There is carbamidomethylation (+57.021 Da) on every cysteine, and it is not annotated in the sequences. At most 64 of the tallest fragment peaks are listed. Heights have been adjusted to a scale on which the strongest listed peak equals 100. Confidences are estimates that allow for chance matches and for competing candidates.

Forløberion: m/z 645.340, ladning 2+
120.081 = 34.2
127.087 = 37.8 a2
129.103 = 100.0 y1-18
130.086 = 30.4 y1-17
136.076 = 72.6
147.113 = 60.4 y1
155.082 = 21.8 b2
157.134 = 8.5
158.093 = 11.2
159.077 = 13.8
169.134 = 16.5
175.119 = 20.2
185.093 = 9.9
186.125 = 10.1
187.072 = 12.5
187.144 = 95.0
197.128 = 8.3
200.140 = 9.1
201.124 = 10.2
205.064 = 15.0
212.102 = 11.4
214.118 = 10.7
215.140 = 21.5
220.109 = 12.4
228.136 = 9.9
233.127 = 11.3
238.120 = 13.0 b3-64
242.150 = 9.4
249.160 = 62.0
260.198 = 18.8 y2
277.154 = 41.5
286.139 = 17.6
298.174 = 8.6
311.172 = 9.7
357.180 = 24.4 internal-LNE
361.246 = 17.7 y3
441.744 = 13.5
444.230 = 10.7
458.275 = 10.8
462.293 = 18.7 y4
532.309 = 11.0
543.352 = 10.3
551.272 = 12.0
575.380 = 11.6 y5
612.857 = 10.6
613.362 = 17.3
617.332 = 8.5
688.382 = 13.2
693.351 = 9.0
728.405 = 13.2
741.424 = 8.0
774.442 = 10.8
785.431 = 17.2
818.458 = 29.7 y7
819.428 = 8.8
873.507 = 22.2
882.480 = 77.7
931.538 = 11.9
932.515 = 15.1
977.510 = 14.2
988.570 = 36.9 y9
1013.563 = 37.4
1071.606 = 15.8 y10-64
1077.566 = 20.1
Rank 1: GPM(ox)GLNELTTIK
Confidence: high
Could also be: n/a
Formula: C55H96N14O19S | Order taken from the database: G1-P2, G4-L5, N6-E7

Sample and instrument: Conditions of this sample: organism: Clostridium kluyveri-dominated enrichment culture; material: cell pellet; medium: mineral medium. Proteolysis: trypsin. Which instrument and fragmentation? Q Exactive and HCD.